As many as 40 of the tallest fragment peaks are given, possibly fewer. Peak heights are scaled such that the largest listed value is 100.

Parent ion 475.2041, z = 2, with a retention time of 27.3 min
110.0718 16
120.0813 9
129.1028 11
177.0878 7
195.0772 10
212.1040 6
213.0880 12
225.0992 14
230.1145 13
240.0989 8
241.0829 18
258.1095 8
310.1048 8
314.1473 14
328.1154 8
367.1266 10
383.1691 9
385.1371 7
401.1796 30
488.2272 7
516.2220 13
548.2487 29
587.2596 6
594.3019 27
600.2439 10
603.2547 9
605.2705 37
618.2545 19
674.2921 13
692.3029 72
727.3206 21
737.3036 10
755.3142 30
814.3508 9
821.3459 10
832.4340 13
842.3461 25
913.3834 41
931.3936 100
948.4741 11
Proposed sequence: QESGFSHSA
Confidence: confident, 99%
Mods: none; Elemental formula: C39H56N12O16; Calculated monoisotopic mass: 948.3937 Da; Explained intensity: 55%; Measured neutral mass: 948.394 Da; Order not shown by the fragments: S8-A9
Fragment matches: 110.0718 [immonium H] | 120.0813 [immonium F] | 177.0878 [y2] | 225.0992 [internal SH] | 230.1145 [a2] | 240.0989 [b2-H2O] | 241.0829 [b2-NH3] | 258.1095 [b2] | 314.1473 [y3] | 328.1154 [b3-NH3] | 383.1691 [y4-H2O] | 385.1371 [b4-NH3] | 401.1796 [y4] | 548.2487 [y5] | 587.2596 [y6-H2O] | 605.2705 [y6] | 618.2545 [b6-H2O] | 674.2921 [y7-H2O] | 692.3029 [y7] | 755.3142 [b7-H2O] | 821.3459 [y8] | 842.3461 [b8-H2O]

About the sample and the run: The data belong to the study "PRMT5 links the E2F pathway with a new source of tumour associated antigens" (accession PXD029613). The sample was taken from Homo sapiens. Sample conditions: strain: HCT116; material: colon cancer cells. Enzyme: none (no digestion step). The instrument in this experiment was Orbitrap Fusion Lumos.